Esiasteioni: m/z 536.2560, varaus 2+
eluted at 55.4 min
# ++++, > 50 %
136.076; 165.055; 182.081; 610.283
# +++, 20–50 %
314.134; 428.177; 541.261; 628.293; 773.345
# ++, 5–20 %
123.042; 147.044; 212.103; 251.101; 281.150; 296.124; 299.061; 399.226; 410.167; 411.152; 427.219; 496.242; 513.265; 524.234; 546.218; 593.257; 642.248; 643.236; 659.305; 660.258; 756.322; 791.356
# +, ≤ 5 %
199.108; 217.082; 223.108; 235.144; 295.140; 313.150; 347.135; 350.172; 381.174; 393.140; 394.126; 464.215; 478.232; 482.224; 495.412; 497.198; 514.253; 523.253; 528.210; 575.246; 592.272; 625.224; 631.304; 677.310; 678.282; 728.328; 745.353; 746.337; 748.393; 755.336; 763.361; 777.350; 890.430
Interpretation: NPTDISYVY - 0.99
Modified residues: none
Formula: C49H70N10O17
Theoretical neutral mass: 1070.4920 Da
Error: +5.0 ppm
Backbone bonds with an ion: 7 of 8
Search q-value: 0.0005
Organism: Homo sapiens
Neutral mass: 1070.497 Da
Order taken from the database: N1-P2
Peak labels:
| m/z | ion |
|---|---|
| 182.081 | y1 |
| 136.076 | immonium Y |
| 610.283 | b6-18 |
| 314.134 | int PTD |
| 428.177 | b4 |
| 628.293 | b6 |
| 541.261 | b5 |
| 773.345 | b7-18 |
| 427.219 | int PTDI |
| 524.234 | b5-17 |
| 791.356 | b7 |
| 281.150 | y2 |
| 212.103 | b2 |
| 296.124 | b3-17 |
| 410.167 | b4-18 |
| 513.265 | a5 |
| 251.101 | int SY |
| 411.152 | b4-17 |
| 763.361 | a7 |
| 514.253 | int PTDIS |
| 677.310 | int PTDISY |
| 223.108 | int SY-28 |
| 313.150 | b3 |
| 199.108 | int PT |
| 295.140 | b3-18 |
| 523.253 | b5-18 |
| 890.430 | b8 |
| 217.082 | int TD |
| 350.172 | int SYV |

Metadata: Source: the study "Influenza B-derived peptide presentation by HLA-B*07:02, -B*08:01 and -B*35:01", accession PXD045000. Species of origin: Homo sapiens. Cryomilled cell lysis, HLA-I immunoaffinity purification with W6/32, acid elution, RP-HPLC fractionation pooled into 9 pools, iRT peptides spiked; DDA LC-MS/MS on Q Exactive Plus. Enzyme field: none; sample not digested.